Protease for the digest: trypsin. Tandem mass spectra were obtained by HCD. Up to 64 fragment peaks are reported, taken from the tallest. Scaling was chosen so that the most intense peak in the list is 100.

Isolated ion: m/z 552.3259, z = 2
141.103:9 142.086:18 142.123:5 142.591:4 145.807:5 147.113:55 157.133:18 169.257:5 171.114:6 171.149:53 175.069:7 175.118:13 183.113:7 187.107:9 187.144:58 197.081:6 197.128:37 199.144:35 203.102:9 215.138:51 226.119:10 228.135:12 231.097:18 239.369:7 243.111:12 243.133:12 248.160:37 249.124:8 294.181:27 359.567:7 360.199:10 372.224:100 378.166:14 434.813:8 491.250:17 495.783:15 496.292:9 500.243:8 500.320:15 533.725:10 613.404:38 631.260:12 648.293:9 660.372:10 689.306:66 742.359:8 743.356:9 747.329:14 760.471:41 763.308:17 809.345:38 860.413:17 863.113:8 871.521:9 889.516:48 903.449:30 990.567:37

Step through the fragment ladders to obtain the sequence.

Precursor m/z 552.3259, charge 2+, neutral mass 1102.637 Da.

y series, read from the C-terminus, beginning at water plus a proton (19.018):
y1 147.113: +128.095 = K
y3 372.224: +225.111 = perhaps P + Q (order unknown)
y4 500.320: +128.096 = K
y5 613.404: +113.084 = L/I
y6 760.471: +147.067 = F
y7 889.516: +129.045 = E
y8 990.567: +101.051 = T
Delta (MH+ - last y): 113.08 = L/I

The b series goes from the N-terminus, and its starting value is a proton (1.007):
b2 215.138: +214.131 = perhaps L/I + T (order unknown)
b4 491.250: +276.112 = perhaps E + F (order unknown)

Reading, N- to C-terminus: LTEFLK[gap 225.111]K (unresolved stretches are given as masses). L stands for leucine or isoleucine, which have the same mass.

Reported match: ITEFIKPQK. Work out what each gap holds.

PQ weighs 225.111, for the gap of 225.111.
Calculated mass 1102.639 Da; observed 1102.637 Da.

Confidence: 0.99
Ion assignments:
y1+	147.113
y3+	372.224
y4+	500.320
y5+	613.404
y6+	760.471
y7+	889.516
y8+	990.567
y8++	495.783
b2+	215.138
b4+	491.250
b2-H2O+	197.128
a2+	187.144
int(TE-CO)	203.102
int(PQ)	226.119
int(TE)	231.097
int(TEF)	378.166